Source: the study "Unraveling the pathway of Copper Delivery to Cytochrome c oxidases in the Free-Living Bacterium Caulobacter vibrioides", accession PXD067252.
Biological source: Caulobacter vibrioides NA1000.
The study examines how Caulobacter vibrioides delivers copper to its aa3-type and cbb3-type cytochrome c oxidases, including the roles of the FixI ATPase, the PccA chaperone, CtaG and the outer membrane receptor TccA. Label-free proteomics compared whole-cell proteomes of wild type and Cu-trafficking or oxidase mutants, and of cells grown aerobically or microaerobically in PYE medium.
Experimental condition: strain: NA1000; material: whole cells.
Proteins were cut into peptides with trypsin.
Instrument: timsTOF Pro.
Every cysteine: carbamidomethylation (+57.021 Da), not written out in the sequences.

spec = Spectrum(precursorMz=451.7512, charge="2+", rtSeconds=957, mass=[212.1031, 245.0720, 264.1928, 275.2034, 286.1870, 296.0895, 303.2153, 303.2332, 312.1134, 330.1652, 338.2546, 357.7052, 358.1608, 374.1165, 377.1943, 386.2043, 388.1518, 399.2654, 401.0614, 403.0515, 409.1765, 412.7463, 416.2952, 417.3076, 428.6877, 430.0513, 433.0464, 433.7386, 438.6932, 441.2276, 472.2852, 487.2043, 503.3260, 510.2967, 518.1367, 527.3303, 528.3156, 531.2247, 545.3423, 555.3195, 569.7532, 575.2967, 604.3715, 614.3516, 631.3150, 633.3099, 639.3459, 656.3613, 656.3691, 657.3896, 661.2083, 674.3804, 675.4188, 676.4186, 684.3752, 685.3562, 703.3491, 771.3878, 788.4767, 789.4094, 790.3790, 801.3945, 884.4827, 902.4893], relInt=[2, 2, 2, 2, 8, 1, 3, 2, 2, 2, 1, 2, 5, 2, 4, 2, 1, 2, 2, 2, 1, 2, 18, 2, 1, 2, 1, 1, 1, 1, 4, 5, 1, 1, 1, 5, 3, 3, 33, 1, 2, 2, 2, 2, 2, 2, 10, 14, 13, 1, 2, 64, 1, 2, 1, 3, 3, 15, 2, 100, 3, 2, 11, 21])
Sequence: LEDELRK [fair] or LDEELRK [speculative]
Neutral mass: 901.488 Da
Marked peaks (best match):
m/z 286.1870: y2-NH3
m/z 303.2153: y2
m/z 330.1652: a3
m/z 358.1608: b3
m/z 374.1165: int(EDE)
m/z 386.2043: y6-H2O(2+)
m/z 399.2654: y3-NH3
m/z 416.2952: y3
m/z 487.2043: b4
m/z 527.3303: y4-H2O
m/z 528.3156: y4-NH3
m/z 545.3423: y4
m/z 789.4094: y6
m/z 902.4893: precursor